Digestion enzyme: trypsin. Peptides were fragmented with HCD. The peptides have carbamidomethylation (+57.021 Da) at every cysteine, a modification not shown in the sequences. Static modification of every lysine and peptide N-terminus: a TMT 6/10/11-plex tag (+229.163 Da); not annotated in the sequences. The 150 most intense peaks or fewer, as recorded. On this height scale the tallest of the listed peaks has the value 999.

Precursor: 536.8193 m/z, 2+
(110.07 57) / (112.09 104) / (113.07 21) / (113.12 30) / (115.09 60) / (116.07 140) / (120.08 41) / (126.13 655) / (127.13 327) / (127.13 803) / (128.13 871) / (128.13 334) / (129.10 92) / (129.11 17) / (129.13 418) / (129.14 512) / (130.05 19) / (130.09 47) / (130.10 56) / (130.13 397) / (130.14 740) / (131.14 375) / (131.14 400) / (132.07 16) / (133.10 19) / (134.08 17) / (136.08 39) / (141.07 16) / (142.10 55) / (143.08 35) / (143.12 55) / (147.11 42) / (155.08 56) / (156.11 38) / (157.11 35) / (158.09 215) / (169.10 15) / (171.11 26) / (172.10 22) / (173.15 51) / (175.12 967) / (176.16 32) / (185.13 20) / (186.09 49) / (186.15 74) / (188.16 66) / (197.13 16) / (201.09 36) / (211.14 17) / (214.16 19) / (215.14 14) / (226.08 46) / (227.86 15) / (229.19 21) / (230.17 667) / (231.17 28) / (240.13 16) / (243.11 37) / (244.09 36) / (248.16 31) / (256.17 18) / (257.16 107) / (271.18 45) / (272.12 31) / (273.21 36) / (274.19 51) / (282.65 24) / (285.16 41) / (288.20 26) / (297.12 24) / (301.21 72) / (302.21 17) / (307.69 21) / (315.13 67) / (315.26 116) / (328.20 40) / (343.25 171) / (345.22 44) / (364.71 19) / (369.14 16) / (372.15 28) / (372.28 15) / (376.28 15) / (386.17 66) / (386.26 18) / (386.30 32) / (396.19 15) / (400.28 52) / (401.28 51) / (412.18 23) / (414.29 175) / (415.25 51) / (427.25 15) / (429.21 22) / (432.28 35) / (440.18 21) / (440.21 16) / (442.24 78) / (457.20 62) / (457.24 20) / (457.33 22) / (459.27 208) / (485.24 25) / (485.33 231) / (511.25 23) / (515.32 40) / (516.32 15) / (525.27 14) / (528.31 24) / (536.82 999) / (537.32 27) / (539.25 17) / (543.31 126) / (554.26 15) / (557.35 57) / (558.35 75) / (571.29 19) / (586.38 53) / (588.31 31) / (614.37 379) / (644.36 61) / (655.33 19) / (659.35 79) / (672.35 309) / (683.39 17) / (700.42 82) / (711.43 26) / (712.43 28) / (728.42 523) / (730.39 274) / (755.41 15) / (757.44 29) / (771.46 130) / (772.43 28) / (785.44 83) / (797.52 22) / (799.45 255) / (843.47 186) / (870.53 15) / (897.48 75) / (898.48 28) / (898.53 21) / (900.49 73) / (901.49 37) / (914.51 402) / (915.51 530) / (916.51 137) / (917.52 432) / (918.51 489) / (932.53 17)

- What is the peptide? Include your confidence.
  1) LAAENAVR (prob. 99%)

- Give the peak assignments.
  175.12 y(1)+ | 274.19 y(2)+ | 345.22 y(3)+ | 459.27 y(4)+ | 588.31 y(5)+ | 659.35 y(6)+ | 730.39 y(7)+ | 343.25 b(1)+ | 414.29 b(2)+ | 485.33 b(3)+ | 614.37 b(4)+ | 728.42 b(5)+ | 799.45 b(6)+ | 898.53 b(7)+ | 157.11 y(1)-H2O+ | 158.09 y(1)-NH3+ | 257.16 y(2)-NH3+ | 328.20 y(3)-NH3+ | 442.24 y(4)-NH3+ | 571.29 y(5)-NH3+ | 315.26 a(1)+ | 386.30 a(2)+ | 457.33 a(3)+ | 586.38 a(4)+ | 700.42 a(5)+ | 771.46 a(6)+ | 870.53 a(7)+ | 528.31 prec-NH3++ | 536.82 prec++ | 272.12 internal AAE | 285.16 internal NAV | 297.12 internal AEN-H2O | 315.13 internal AEN | 386.17 internal AAEN | 112.09 imm R-NH3 | 129.11 imm R | 230.17 tag ion | 126.13 reporter | 127.13 reporter | 127.13 reporter | 128.13 reporter | 128.13 reporter | 129.13 reporter | 129.14 reporter | 130.13 reporter | 130.14 reporter | 131.14 reporter | 131.14 reporter | 231.17 tag ion iso1 | 537.32 prec++ iso1

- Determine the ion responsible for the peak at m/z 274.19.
  Identity of m/z 274.19: y(2)+ - the last 2 residues (VR), charge 1+.